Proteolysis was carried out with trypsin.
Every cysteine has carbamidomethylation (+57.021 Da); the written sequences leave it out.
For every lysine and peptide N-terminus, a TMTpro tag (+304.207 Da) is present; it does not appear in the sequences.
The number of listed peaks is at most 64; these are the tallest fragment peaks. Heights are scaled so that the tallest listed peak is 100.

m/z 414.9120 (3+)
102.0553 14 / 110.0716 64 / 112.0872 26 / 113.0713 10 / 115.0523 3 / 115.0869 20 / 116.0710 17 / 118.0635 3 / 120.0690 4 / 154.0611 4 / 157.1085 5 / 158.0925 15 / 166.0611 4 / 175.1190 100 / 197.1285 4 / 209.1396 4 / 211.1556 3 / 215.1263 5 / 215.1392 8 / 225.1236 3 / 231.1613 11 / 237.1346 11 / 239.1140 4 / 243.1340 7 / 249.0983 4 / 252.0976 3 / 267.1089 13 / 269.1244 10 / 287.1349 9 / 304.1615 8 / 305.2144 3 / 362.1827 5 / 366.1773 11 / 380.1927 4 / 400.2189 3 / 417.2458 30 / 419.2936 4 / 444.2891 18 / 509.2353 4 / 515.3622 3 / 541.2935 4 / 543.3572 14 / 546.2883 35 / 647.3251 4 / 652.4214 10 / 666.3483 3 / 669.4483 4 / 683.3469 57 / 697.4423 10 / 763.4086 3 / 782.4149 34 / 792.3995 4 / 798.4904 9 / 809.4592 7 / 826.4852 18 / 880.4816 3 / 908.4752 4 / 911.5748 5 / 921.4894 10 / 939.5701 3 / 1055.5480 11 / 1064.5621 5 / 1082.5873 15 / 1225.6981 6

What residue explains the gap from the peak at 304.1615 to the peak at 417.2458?
Difference 113.0843, in line with leucine or isoleucine (L/I) (residue mass 113.0841).

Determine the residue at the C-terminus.
Arginine, written R.

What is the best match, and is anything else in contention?
RVHELER [0.99]

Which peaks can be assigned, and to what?
E immonium	102.06
H immonium	110.07
R-NH3 immonium	112.09
y1-H2O	157.11
y1-NH3	158.09
y1	175.12
int(VH-CO)	209.14
int(EL-CO)	215.14
int(EL-H2O)	225.12
b1++	231.16
int(VH)	237.13
int(HE-CO)	239.11
int(EL)	243.13
int(HE-H2O)	249.10
int(HE)	267.11
y2-NH3	287.13
y2	304.16
cleaved tag	305.21
int(HEL-H2O)	362.18
int(VHE)	366.18
int(HEL)	380.19
y3-NH3	400.22
y3	417.25
int(HELE)	509.24
b2-NH3	543.36
y4	546.29
a3	669.45
y5	683.35
b3	697.44
y6	782.41
a4	798.49
b4-NH3	809.46
b4	826.49
a5	911.57
b5	939.57

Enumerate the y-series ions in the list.
y1, y2, y3, y4, y5 and y6.

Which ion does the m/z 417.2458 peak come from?
Peak at m/z 417.2458, assigned y3: the last 3 residues (LER), charge 1+.